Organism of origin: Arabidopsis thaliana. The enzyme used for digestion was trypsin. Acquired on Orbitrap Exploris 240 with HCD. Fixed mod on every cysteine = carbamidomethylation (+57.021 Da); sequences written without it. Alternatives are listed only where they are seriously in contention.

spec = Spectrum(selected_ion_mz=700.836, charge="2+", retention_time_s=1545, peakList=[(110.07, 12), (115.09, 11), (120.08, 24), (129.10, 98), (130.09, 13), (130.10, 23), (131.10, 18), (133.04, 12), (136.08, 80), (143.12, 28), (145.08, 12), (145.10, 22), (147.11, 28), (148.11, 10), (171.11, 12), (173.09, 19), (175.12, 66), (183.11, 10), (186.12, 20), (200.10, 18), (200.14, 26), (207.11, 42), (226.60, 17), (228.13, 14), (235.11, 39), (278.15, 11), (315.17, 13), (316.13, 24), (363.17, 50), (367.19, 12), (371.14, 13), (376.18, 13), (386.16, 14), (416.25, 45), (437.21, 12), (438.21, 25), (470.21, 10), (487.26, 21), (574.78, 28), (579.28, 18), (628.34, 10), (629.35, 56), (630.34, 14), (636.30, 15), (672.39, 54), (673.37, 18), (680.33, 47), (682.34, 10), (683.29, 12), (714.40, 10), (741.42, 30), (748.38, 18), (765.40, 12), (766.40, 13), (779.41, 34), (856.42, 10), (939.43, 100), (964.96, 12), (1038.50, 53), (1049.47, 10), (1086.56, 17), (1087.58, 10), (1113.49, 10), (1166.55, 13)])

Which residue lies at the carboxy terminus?
Lysine, K.

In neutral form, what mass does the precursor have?
Subtract 1.00728 from the m/z and multiply the result by 2: 1399.657 Da.

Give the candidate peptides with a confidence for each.
YAQVCVTM[Dioxidation]PTAK 90%

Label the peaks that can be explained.
129.10 y1-H2O; 130.09 y1-NH3; 133.04 C(cam) immonium; 136.08 Y immonium; 147.11 y1; 200.14 y2-H2O; 207.11 a2; 235.11 b2; 363.17 b3; 416.25 y4; 470.21 y8++; 574.78 y10-H2O++; 579.28 y5; 680.33 y6; 779.41 y7; 939.43 y8; 1038.50 y9; 1166.55 y10

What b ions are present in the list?
b2 and b3.